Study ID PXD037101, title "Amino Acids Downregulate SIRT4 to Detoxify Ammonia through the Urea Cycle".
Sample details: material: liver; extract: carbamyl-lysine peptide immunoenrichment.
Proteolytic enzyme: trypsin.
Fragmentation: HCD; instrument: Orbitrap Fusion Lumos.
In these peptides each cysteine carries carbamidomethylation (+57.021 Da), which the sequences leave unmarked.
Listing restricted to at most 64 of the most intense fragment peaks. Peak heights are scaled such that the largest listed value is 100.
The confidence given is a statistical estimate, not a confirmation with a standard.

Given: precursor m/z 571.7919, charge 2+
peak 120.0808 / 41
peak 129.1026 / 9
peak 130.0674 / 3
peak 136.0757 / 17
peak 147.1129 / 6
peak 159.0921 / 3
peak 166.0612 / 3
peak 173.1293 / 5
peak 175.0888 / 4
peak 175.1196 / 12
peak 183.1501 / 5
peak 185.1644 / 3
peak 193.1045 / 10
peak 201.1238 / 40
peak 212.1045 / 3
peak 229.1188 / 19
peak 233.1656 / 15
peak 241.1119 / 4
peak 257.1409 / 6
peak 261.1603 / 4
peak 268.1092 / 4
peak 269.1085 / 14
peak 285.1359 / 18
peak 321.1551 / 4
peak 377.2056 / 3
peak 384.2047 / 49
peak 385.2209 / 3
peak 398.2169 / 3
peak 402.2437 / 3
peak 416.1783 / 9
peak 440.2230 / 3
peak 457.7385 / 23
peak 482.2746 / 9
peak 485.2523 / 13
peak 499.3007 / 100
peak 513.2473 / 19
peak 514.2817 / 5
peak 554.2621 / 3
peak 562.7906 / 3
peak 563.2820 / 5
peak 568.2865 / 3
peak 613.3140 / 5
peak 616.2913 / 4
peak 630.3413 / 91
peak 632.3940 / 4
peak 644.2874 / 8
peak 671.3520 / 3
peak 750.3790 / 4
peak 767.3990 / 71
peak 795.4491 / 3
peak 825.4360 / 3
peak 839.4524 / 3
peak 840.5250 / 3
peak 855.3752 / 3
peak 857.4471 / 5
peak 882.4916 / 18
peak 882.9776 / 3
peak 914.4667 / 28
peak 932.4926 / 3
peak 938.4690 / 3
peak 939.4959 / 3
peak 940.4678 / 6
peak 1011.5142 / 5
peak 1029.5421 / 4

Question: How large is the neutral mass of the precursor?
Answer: First m/z − 1.00728, then × 2: 1141.569 Da.

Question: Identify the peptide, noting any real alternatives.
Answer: DLFHMPNLR - 0.99

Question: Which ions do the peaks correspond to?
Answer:
| m/z | ion |
|---|---|
| 499.3007 | y4+ |
| 630.3413 | y5+ |
| 767.3990 | y6+ |
| 384.2047 | y6++ |
| 120.0808 | imm. F |
| 201.1238 | a2+ |
| 914.4667 | y7+ |
| 457.7385 | y7++ |
| 513.2473 | b4+ |
| 229.1188 | b2+ |
| 285.1359 | int(FH) |
| 233.1656 | int(LF-CO) |
| 269.1085 | int(HM) |
| 485.2523 | a4+ |
| 175.1196 | y1+ |
| 416.1783 | int(FHM) |
| 482.2746 | y4-NH3+ |
| 644.2874 | b5+ |
| 257.1409 | int(FH-CO) |
| 514.2817 | y8++ |
| 563.2820 | prec-NH3++ |
| 613.3140 | y5-NH3+ |
| 241.1119 | int(HM-CO) |
| 750.3790 | y6-NH3+ |
| 261.1603 | int(LF) |
| 616.2913 | a5+ |
| 398.2169 | int(LFH) |
| 385.2209 | y3-NH3+ |
| 402.2437 | y3+ |
| 562.7906 | prec-H2O++ |
| 212.1045 | int(PN) |

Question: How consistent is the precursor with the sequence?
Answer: The calculated m/z is 571.7924, so the error is -0.9 ppm.

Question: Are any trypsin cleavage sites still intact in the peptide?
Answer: No missed cleavages.

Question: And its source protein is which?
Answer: Solute carrier family 22 (organic cation transporter), member 26 (Slc22a26, Q91WJ2), residues 339 to 347.

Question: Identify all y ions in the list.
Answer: y1, y3, y4, y5, y6, y7 and y8.